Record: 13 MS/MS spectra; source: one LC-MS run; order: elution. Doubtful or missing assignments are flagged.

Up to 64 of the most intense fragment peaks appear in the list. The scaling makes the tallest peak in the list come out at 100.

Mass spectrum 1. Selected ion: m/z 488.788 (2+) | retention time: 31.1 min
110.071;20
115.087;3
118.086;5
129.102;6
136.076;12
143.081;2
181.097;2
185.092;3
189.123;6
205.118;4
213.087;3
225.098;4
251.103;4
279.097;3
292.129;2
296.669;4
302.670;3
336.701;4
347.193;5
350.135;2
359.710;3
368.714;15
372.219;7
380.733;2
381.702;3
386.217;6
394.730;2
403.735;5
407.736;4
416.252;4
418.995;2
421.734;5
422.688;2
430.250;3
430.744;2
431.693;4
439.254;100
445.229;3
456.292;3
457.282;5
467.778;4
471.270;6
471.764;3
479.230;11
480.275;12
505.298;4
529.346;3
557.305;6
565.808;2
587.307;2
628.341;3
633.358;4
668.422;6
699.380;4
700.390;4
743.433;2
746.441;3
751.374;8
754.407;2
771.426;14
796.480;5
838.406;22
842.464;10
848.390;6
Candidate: YQRRLAAV
ID confidence: 85%
Theoretical neutral mass: 975.5614 Da; Intensity explained: 24%; Bond coverage: 5 of 7; Measured neutral mass: 975.561 Da
Fragment ions: {"118.086": "y1", "136.076": "immonium Y", "189.123": "y2", "292.129": "b2", "302.670": "b4++", "386.217": "b6-NH3++", "394.730": "b6++", "421.734": "b7-NH3++", "430.250": "b7++", "480.275": "precursor-NH3++", "529.346": "y5", "587.307": "b4-NH3", "668.422": "y6-NH3", "700.390": "b5-NH3", "771.426": "b6-NH3", "796.480": "y7-NH3", "842.464": "b7-NH3"}

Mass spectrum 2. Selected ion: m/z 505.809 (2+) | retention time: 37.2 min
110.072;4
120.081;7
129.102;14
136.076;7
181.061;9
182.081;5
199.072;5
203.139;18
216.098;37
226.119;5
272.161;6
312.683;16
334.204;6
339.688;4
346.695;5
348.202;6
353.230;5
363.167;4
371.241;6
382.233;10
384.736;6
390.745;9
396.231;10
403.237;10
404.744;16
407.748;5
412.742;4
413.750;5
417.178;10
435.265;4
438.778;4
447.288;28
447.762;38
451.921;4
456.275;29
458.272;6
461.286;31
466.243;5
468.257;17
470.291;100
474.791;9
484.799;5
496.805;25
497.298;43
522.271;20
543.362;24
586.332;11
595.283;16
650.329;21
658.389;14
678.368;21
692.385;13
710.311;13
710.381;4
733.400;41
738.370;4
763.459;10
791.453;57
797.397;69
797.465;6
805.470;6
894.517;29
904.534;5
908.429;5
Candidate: VPRDRALLA
ID confidence: 99%
Theoretical neutral mass: 1009.6033 Da; Intensity explained: 43%; Bond coverage: 8 of 8; Measured neutral mass: 1009.603 Da
Fragment ions: {"203.139": "y2", "226.119": "b4-NH3++", "312.683": "b5++", "339.688": "b6-NH3++", "348.202": "b6++", "353.230": "b3", "396.231": "b7-NH3++", "404.744": "b7++", "407.748": "y7++", "447.762": "y8-NH3++", "456.275": "y8++", "461.286": "b8++", "468.257": "b4", "496.805": "precursor-H2O++", "497.298": "precursor-NH3++", "543.362": "y5", "658.389": "y6", "678.368": "b6-NH3", "791.453": "b7-NH3", "797.465": "y7-NH3", "894.517": "y8-NH3", "904.534": "b8-NH3"}

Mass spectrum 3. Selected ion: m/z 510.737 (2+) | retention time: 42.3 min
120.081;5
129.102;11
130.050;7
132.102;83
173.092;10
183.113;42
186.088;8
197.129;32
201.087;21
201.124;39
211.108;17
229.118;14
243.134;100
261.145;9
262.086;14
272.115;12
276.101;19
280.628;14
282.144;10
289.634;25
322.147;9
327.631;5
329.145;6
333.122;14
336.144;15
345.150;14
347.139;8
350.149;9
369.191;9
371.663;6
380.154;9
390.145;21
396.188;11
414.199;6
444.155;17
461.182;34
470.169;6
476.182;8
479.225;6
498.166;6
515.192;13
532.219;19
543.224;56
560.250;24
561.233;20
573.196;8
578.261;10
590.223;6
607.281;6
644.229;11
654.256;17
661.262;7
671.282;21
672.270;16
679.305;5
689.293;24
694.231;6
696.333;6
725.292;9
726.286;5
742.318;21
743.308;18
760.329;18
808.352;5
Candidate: EVANM(+15.99)QAEL
ID confidence: 98%
Theoretical neutral mass: 1019.4594 Da; Intensity explained: 62%; Bond coverage: 6 of 8; Measured neutral mass: 1019.459 Da
Fragment ions: {"132.102": "y1", "173.092": "int AE-CO", "186.088": "int AN", "201.087": "int AE", "201.124": "a2", "211.108": "b2-H2O", "229.118": "b2", "243.134": "y2-H2O", "261.145": "y2", "262.086": "int NM(+15.99)", "276.101": "int M(+15.99)Q", "282.144": "b3-H2O", "329.145": "int QAE", "333.122": "int ANM(+15.99)", "347.139": "int M(+15.99)QA", "390.145": "int NM(+15.99)Q", "396.188": "b4-H2O", "414.199": "b4", "461.182": "int ANM(+15.99)Q", "476.182": "int M(+15.99)QAE", "543.224": "b5-H2O", "561.233": "b5", "607.281": "y5", "671.282": "b6-H2O", "672.270": "b6-NH3", "689.293": "b6", "696.333": "b7-CH4SO", "742.318": "b7-H2O", "743.308": "b7-NH3", "760.329": "b7"}

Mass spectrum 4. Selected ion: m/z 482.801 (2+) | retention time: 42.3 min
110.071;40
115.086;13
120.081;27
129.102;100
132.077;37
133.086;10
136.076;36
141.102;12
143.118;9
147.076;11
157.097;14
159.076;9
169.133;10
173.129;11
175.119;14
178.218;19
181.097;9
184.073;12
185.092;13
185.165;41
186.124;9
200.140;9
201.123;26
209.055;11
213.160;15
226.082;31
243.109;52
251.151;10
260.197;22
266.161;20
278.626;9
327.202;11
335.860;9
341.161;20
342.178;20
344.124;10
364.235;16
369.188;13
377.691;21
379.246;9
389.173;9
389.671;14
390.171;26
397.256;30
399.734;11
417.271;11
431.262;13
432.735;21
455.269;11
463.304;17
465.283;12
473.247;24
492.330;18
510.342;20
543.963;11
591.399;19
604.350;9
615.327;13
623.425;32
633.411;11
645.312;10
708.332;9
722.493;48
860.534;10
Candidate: NQVLLHKI
ID confidence: 98%
Theoretical neutral mass: 963.5866 Da; Intensity explained: 30%; Bond coverage: 5 of 7; Measured neutral mass: 963.587 Da
Fragment ions: {"110.071": "immonium H", "226.082": "b2-NH3", "243.109": "b2", "260.197": "y2", "342.178": "b3", "364.235": "int LLH", "379.246": "y3-H2O", "397.256": "y3", "417.271": "y7-NH3++", "463.304": "int VLLH", "492.330": "y4-H2O", "510.342": "y4", "623.425": "y5", "722.493": "y6"}

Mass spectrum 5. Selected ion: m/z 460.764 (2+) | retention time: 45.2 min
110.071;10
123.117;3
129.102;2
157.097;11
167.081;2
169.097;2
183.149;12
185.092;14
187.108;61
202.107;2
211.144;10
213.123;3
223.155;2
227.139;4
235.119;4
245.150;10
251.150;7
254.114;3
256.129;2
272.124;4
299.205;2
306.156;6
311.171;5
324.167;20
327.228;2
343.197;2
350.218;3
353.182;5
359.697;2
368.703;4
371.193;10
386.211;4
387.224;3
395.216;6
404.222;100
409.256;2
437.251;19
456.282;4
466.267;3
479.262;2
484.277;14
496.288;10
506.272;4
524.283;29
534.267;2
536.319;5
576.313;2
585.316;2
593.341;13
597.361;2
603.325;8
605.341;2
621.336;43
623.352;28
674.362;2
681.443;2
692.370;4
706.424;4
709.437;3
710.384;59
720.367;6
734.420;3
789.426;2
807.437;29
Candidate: IPSSVIHPA
ID confidence: 99%
Theoretical neutral mass: 919.5127 Da; Intensity explained: 79%; Bond coverage: 7 of 8; Measured neutral mass: 919.513 Da
Fragment ions: {"110.071": "immonium H", "157.097": "int PS-CO", "167.081": "int PS-H2O", "169.097": "y2-H2O", "183.149": "a2", "185.092": "int PS", "187.108": "y2", "211.144": "b2", "223.155": "int IH-CO", "235.119": "int HP", "251.150": "int IH", "254.114": "int PSS-H2O", "272.124": "int PSS", "306.156": "y3-H2O", "324.167": "y3", "350.218": "int VIH", "371.193": "int PSSV", "387.224": "int SSVI", "395.216": "y8-H2O++", "404.222": "y8++", "437.251": "y4", "456.282": "a5", "466.267": "b5-H2O", "484.277": "b5", "536.319": "y5", "597.361": "b6", "605.341": "y6-H2O", "621.336": "int PSSVIH", "623.352": "y6", "692.370": "y7-H2O", "706.424": "a7", "710.384": "y7", "734.420": "b7", "789.426": "y8-H2O", "807.437": "y8"}

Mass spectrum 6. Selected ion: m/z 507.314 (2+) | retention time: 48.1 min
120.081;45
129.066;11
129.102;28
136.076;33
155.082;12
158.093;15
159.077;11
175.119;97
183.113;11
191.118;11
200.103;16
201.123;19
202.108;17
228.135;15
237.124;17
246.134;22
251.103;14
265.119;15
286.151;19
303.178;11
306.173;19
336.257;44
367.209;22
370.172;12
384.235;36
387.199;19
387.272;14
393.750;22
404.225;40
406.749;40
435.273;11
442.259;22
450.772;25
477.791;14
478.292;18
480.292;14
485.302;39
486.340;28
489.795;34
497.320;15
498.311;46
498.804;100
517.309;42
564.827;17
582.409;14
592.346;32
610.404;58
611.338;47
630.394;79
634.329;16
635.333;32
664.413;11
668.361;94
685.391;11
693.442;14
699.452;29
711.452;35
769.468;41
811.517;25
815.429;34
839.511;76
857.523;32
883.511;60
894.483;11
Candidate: LNRLITQR
ID confidence: 98%
Theoretical neutral mass: 1012.6142 Da; Intensity explained: 51%; Bond coverage: 7 of 7; Measured neutral mass: 1012.613 Da
Fragment ions: {"158.093": "y1-NH3", "175.119": "y1", "228.135": "b2", "286.151": "y2-NH3", "303.178": "y2", "367.209": "b3-NH3", "384.235": "b3", "387.199": "y3-NH3", "393.750": "y6++", "404.225": "y3", "442.259": "y7-NH3++", "450.772": "y7++", "480.292": "b4-NH3", "497.320": "b4", "498.311": "precursor-H2O++", "498.804": "precursor-NH3++", "517.309": "y4", "582.409": "a5", "610.404": "b5", "630.394": "y5", "693.442": "b6-H2O", "711.452": "b6", "769.468": "y6-NH3", "811.517": "a7", "839.511": "b7", "883.511": "y7-NH3"}

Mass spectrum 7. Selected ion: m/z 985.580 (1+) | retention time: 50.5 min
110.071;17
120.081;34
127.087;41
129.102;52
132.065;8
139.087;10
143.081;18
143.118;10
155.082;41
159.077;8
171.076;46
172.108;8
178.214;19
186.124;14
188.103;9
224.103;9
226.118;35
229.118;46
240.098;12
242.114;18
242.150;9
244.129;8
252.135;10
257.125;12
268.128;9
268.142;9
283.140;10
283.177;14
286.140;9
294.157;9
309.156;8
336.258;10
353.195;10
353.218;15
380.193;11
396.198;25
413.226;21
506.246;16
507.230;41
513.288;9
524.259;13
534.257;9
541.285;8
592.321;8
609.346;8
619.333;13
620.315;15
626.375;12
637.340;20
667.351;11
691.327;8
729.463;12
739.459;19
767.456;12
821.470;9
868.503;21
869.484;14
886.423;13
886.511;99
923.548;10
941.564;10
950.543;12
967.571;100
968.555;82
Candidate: QQRQLITV
ID confidence: 90%
Theoretical neutral mass: 984.5716 Da; Intensity explained: 26%; Bond coverage: 5 of 7; Measured neutral mass: 984.573 Da
Fragment ions: {"257.125": "b2", "413.226": "b3", "513.288": "a4", "524.259": "b4-NH3", "541.285": "b4", "637.340": "b5-NH3", "729.463": "y6", "739.459": "a6", "767.456": "b6", "868.503": "b7", "967.571": "precursor-H2O", "968.555": "precursor-NH3"}

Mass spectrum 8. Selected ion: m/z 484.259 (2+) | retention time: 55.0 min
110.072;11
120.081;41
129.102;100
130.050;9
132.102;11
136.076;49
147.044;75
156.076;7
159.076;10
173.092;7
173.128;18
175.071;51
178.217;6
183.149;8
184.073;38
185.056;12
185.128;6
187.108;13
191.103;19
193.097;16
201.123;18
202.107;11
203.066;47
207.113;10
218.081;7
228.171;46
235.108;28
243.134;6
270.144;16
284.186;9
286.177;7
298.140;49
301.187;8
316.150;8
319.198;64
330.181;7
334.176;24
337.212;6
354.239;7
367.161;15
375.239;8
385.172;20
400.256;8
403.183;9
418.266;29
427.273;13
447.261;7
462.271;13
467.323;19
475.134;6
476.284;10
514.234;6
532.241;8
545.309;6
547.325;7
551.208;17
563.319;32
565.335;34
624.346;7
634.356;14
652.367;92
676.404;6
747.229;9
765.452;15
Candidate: DSLSFVKTA
ID confidence: 99%
Theoretical neutral mass: 966.5022 Da; Intensity explained: 54%; Bond coverage: 6 of 8; Measured neutral mass: 966.503 Da
Fragment ions: {"120.081": "immonium F", "173.092": "y2-H2O", "175.071": "a2", "185.056": "b2-H2O", "191.103": "y2", "201.123": "y4-NH3++", "203.066": "b2", "207.113": "int SF-CO", "228.171": "int VK", "235.108": "int SF", "298.140": "b3-H2O", "301.187": "y3-H2O", "316.150": "b3", "319.198": "y3", "334.176": "int SFV", "375.239": "int FVK", "385.172": "b4-H2O", "400.256": "y4-H2O", "403.183": "b4", "418.266": "y4", "447.261": "int LSFV", "462.271": "int SFVK", "476.284": "int FVKT", "532.241": "b5-H2O", "547.325": "y5-H2O", "565.335": "y5", "634.356": "y6-H2O", "652.367": "y6", "765.452": "y7"}

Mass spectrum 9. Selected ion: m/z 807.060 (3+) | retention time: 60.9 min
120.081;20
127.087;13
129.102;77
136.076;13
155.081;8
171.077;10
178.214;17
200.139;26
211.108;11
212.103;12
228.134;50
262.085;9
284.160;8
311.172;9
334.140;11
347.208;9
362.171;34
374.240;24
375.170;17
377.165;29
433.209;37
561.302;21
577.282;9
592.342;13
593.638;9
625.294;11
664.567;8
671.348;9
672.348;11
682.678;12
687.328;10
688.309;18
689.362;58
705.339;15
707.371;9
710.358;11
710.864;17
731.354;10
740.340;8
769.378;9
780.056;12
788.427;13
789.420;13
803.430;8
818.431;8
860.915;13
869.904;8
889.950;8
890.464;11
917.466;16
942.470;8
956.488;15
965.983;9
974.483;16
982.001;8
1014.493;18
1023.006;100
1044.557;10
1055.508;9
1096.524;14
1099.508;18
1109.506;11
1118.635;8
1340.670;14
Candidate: LNM(+15.99)PNLNADQRNGFIQSLKDD
ID confidence: 99%
Theoretical neutral mass: 2418.1598 Da; Intensity explained: 42%; Bond coverage: 10 of 20; Measured neutral mass: 2418.158 Da
Fragment ions: {"120.081": "immonium F", "200.139": "a2", "211.108": "b2-NH3", "228.134": "b2", "311.172": "b3-CH4SO", "375.170": "b3", "377.165": "y3", "577.282": "y5", "625.294": "int PNLNAD", "687.328": "y6-H2O", "688.309": "y6-NH3", "705.339": "y6", "710.864": "y12++", "731.354": "y19+++", "818.431": "y7", "860.915": "y15++", "917.466": "y16++", "974.483": "y17++", "1014.493": "y18-NH3++", "1023.006": "y18++", "1096.524": "y19++", "1109.506": "b10-H2O"}

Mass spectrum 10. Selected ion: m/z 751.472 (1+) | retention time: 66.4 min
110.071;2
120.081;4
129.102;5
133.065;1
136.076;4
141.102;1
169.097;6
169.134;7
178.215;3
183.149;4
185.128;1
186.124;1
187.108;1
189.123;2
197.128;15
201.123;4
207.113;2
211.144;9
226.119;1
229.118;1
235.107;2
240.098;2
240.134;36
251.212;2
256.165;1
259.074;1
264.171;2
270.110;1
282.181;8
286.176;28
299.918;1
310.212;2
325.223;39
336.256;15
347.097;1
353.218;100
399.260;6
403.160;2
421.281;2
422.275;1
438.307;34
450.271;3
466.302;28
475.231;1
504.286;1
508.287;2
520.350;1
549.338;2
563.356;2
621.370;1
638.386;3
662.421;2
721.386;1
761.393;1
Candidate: IPAALPVA
ID confidence: 65%
Other contenders: PALALPVA (confidence 30%)
More than one sequence is compatible with the scan.
Measured neutral mass: 750.465 Da
Fragment ions, assuming the first: {"141.102": "int PA-CO", "169.097": "int PA", "169.134": "int PV-CO", "183.149": "a2", "185.128": "int AL", "189.123": "y2", "197.128": "int PV", "211.144": "b2", "240.134": "int PAA", "256.165": "int AAL", "282.181": "b3", "286.176": "y3", "310.212": "int LPV", "325.223": "a4", "353.218": "b4", "399.260": "y4", "438.307": "a5", "450.271": "int PAALP", "466.302": "b5", "549.338": "int PAALPV", "563.356": "b6", "638.386": "y7", "662.421": "b7"}

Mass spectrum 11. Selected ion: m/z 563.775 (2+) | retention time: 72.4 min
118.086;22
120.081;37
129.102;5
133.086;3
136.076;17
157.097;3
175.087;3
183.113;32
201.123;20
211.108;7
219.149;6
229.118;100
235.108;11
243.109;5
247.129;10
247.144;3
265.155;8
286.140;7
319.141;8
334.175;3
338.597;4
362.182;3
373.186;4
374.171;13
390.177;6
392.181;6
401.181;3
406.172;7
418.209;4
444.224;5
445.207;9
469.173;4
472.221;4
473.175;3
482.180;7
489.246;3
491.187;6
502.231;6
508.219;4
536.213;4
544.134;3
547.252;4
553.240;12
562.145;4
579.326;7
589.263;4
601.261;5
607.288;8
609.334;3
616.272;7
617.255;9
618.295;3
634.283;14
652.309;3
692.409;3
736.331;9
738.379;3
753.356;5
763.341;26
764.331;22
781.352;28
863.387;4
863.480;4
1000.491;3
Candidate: EVYAGNFVEV
ID confidence: 99%
Theoretical neutral mass: 1125.5342 Da; Intensity explained: 68%; Bond coverage: 6 of 9; Measured neutral mass: 1125.535 Da
Fragment ions: {"118.086": "y1", "120.081": "immonium F", "136.076": "immonium Y", "201.123": "a2", "211.108": "b2-H2O", "219.149": "int FV-CO", "229.118": "b2", "235.108": "int YA", "243.109": "int AGN", "247.129": "y2", "247.144": "int FV", "319.141": "int GNF", "334.175": "int VYA", "374.171": "b3-H2O", "390.177": "int AGNF", "392.181": "b3", "406.172": "int YAGN", "418.209": "int GNFV", "445.207": "b4-H2O", "502.231": "b5-H2O", "616.272": "b6-H2O", "617.255": "b6-NH3", "634.283": "b6", "753.356": "a7", "763.341": "b7-H2O", "764.331": "b7-NH3", "781.352": "b7", "863.387": "b8-NH3"}

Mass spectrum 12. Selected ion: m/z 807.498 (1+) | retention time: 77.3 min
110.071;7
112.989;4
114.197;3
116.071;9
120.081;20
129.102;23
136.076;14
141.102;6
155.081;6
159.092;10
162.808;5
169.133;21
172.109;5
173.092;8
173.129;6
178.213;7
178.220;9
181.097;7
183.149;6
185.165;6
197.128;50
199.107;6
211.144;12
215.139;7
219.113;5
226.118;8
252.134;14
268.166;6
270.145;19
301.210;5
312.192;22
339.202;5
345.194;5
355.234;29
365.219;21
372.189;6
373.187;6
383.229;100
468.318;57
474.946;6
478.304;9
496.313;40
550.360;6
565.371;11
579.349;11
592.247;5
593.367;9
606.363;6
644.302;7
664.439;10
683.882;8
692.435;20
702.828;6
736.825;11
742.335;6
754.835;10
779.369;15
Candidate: TLPAVPLP
ID confidence: 75%
Other contenders: TLPAIPVP (confidence 10%)
More than one sequence is compatible with the scan.
Measured neutral mass: 806.491 Da
Fragment ions, assuming the first: {"116.071": "y1", "211.144": "y2-H2O", "215.139": "b2", "268.166": "int PAV", "312.192": "b3", "355.234": "a4", "365.219": "b4-H2O", "383.229": "b4", "478.304": "int PAVPL", "496.313": "y5", "579.349": "b6", "593.367": "y6", "664.439": "a7", "692.435": "b7"}

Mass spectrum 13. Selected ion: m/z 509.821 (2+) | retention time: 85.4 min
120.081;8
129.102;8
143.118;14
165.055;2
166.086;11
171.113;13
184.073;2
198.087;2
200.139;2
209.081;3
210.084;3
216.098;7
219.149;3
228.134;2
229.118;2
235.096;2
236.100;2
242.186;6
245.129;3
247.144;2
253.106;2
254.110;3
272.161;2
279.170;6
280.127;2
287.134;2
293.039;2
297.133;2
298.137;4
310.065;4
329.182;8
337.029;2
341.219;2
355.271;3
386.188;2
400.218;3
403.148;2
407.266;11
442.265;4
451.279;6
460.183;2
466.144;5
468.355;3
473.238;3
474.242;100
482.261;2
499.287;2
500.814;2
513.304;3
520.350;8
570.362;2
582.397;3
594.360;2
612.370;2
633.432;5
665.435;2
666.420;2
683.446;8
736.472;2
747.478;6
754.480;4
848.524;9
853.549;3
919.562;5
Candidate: VATNLLKLF
ID confidence: 99%
Theoretical neutral mass: 1017.6223 Da; Intensity explained: 40%; Bond coverage: 8 of 8; Measured neutral mass: 1017.627 Da
Fragment ions: {"120.081": "immonium F", "143.118": "a2", "166.086": "y1", "171.113": "b2", "272.161": "b3", "279.170": "y2", "287.134": "int ATN", "329.182": "int TNL", "341.219": "int NLL", "355.271": "int LLK", "400.218": "int ATNL", "407.266": "y3", "442.265": "int TNLL", "451.279": "y8-H2O++", "468.355": "int LLKL", "482.261": "b5-NH3", "499.287": "b5", "500.814": "precursor-H2O++", "520.350": "y4", "594.360": "b6-H2O", "612.370": "b6", "633.432": "y5", "747.478": "y6", "848.524": "y7", "853.549": "b8", "919.562": "y8"}

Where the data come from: Sample from Homo sapiens. The study maps HLA class I peptides presented by primary hepatocytes isolated from liver tissue of patients with HBV infection and/or hepatocellular carcinoma, to find HBV-derived and tumour-associated antigen peptides for immunotherapy. Hepatocytes from tumour-free and tumour tissues were isolated without perfusion, HLA-I complexes were immunoprecipitated, and the eluted peptides were identified by LC-MS/MS. Sample conditions: extract: HLA-I bound peptides (immunoprecipitation). Digestion protocol: none (no protease). Acquisition: HCD on Orbitrap Fusion Lumos.